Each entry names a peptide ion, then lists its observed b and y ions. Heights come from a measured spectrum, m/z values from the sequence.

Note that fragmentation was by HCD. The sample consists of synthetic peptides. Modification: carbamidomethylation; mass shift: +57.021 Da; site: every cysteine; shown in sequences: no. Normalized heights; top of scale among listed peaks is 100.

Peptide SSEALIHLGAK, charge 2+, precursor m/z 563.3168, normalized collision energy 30
147.113  93 y1 / 175.071  29 b2 / 218.150  15 y2 / 275.171  100 y3 / 304.114  19 b3
375.151  21 b4 / 388.255  18 y4 / 476.285  28 y9++ / 488.235  12 b5 / 519.801  22 y10++
525.314  40 y5 / 601.319  15 b6 / 638.398  42 y6 / 738.378  18 b7 / 751.482  35 y7
822.520  45 y8 / 951.562  29 y9

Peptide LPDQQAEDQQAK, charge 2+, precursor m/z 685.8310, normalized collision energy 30
147.113  11 y1 / 211.144  10 b2 / 218.150  13 y2 / 326.171  8 b3 / 346.208  6 y3
454.230  5 b4 / 474.267  12 y4 / 582.288  11 b5 / 589.294  12 y5 / 629.289  100 y11++
653.325  12 b6 / 718.337  15 y6 / 782.368  8 b7 / 789.374  33 y7 / 897.395  13 b8
917.432  17 y8 / 1045.491  13 y9 / 1160.518  26 y10 / 1257.571  7 y11

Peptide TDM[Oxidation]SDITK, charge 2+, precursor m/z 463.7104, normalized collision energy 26
147.113  32 y1 / 217.082  53 b2 / 248.160  27 y2 / 355.673  12 y6++ / 361.245  13 y3
364.117  4 b3 / 413.187  25 y7++ / 476.271  11 y4 / 563.304  52 y5 / 566.176  9 b5
710.339  100 y6 / 825.366  51 y7

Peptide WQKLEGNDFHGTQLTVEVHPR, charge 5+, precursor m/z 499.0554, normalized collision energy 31
137.082  3 y3+++ / 175.119  22 y1 / 205.119  21 y3++ / 222.124  4 b3++ / 254.653  22 y4++
272.172  89 y2 / 315.145  8 b2 / 319.174  13 y5++ / 368.709  14 y6++ / 409.231  60 y3
419.233  18 y7++ / 458.581  4 y12+++ / 471.890  5 b12+++ / 475.775  7 y8++ / 486.233  5 b8++
507.604  14 y13+++ / 508.299  64 y4 / 514.576  5 b13+++ / 539.804  4 y9++ / 583.960  6 y15+++
602.968  11 y16+++ / 618.838  10 y11++ / 637.342  100 y5 / 687.368  7 y12++ / 736.410  45 y6
771.360  11 b13++ / 827.902  4 b14++ / 837.458  29 y7 / 903.948  6 y16++ / 950.542  7 y8

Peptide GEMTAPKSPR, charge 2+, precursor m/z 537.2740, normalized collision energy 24
175.119  3 y1 / 187.071  12 b2 / 272.172  3 y2 / 292.679  3 y5++ / 318.112  4 b3
359.204  5 y3 / 378.722  27 y7++ / 419.159  12 b4 / 444.242  58 y8++ / 490.197  13 b5
584.352  100 y5 / 655.389  31 y6 / 756.436  27 y7 / 887.477  14 y8

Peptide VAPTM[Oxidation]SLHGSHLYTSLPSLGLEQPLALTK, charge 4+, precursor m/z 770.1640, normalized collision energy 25
147.113  12 y1 / 171.113  31 b2 / 248.160  33 y2 / 268.166  6 b3 / 321.713  19 y6++
361.245  19 y3 / 427.215  7 b8++ / 432.282  15 y4 / 450.263  7 y8++ / 506.806  6 y9++
545.366  5 y5 / 591.858  10 y11++ / 632.649  13 b18+++ / 642.419  100 y6 / 670.344  11 b19+++
683.901  11 y13++ / 689.351  21 b20+++ / 705.845  15 b13++ / 727.045  6 b21+++ / 799.885  13 b15++
856.427  47 b16++ / 899.520  57 y8 / 906.470  7 b26+++ / 948.470  46 b18++ / 997.477  8 b10
1033.522  59 b20++ / 1069.625  32 y10 / 1090.064  9 b21++ / 1711.847  5 b16

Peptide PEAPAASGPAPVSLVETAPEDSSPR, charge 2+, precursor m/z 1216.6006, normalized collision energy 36
175.119  5 y1 / 227.103  51 b2 / 272.172  16 y2 / 298.140  77 b3 / 359.204  6 y3
395.193  13 b4 / 446.236  100 y4 / 466.230  20 b5 / 537.267  15 b6 / 561.263  18 y5
624.299  5 b7 / 681.320  7 b8 / 690.305  2 y6 / 778.373  1 b9 / 787.358  66 y7
792.399  3 y15++ / 849.410  7 b10 / 858.395  27 y8 / 946.463  1 b11 / 959.443  37 y9
1045.531  2 b12 / 1068.034  1 y22++ / 1088.485  36 y10 / 1187.554  32 y11 / 1300.638  14 y12
1387.670  36 y13 / 1486.738  6 y14 / 1583.791  57 y15 / 1654.828  7 y16 / 1751.881  21 y17
1808.902  23 y18 / 1895.935  16 y19 / 1966.972  5 y20

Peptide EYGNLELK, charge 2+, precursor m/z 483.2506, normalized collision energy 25
147.113  30 y1 / 260.197  46 y2 / 293.113  5 b2 / 308.687  1 y5++ / 337.198  3 y6++
389.239  30 y3 / 418.729  7 y7++ / 464.178  1 b4 / 502.324  40 y4 / 577.262  1 b5
616.366  14 y5 / 673.388  100 y6 / 836.451  6 y7

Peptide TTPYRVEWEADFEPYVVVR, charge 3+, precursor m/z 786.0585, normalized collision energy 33
175.119  12 y1 / 203.103  15 b2 / 274.187  3 y2 / 366.724  26 y6++ / 373.256  5 y3
472.324  14 y4 / 635.388  12 y5 / 732.440  100 y6 / 847.431  11 b7 / 861.483  14 y7
1008.551  15 y8 / 1033.510  5 b8 / 1077.536  29 y17++ / 1123.578  8 y9 / 1162.553  8 b9
1194.615  9 y10 / 1348.617  11 b11 / 1624.728  5 b13

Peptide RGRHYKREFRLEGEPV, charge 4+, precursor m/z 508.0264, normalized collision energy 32
118.086  1 y1 / 185.619  1 b3++ / 215.139  16 y2 / 318.855  1 b7+++ / 361.869  1 b8+++
370.231  1 b3 / 462.925  1 b10+++ / 477.778  1 b7++ / 508.272  100 y12+++ / 543.634  2 b12+++
553.958  1 y13+++ / 562.641  2 b13+++ / 605.656  33 b14+++ / 605.992  30 y14+++ / 624.999  1 y15+++
638.006  2 b15+++ / 830.434  1 y13++